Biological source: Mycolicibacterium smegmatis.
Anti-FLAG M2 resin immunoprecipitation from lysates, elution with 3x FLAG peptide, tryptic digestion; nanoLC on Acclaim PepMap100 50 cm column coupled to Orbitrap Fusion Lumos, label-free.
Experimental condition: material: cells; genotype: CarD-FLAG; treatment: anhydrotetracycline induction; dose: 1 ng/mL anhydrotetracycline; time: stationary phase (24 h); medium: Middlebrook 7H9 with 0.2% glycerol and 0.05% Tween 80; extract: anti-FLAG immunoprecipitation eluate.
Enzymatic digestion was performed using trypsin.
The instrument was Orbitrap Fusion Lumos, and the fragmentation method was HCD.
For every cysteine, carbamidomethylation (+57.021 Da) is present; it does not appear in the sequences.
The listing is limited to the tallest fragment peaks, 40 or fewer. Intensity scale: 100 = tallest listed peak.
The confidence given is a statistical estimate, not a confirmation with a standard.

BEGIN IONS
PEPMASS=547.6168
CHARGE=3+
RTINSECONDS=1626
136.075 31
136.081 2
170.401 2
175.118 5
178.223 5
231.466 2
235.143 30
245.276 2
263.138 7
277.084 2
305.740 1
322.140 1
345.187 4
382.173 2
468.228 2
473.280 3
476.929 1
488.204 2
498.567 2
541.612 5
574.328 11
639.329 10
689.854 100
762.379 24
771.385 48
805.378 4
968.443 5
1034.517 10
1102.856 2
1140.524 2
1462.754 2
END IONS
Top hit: VYTSRPFTDTNALR
Assignment confidence: 0.99
Also possible: none
Modifications: none | Mass error: -2.0 ppm | Explained intensity: 89% | Backbone bonds with an ion: 7 of 13 | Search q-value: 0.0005 | From protein: Xanthine/uracil permease (MSMEI_1255, I7G3I6) | Protein positions: 487-500 | Taxon: Mycolicibacterium smegmatis | Observed mass: 1639.829 Da
Explained peaks: 136.075 Y immonium; 175.118 y1+; 235.143 a2+; 263.138 b2+; 345.187 int(TSR); 468.228 b8-NH3++; 473.280 y4+; 541.612 precursor-H2O+++; 574.328 y5+; 639.329 y11++; 689.854 y12++; 762.379 y13-H2O++; 771.385 y13++; 1034.517 y9+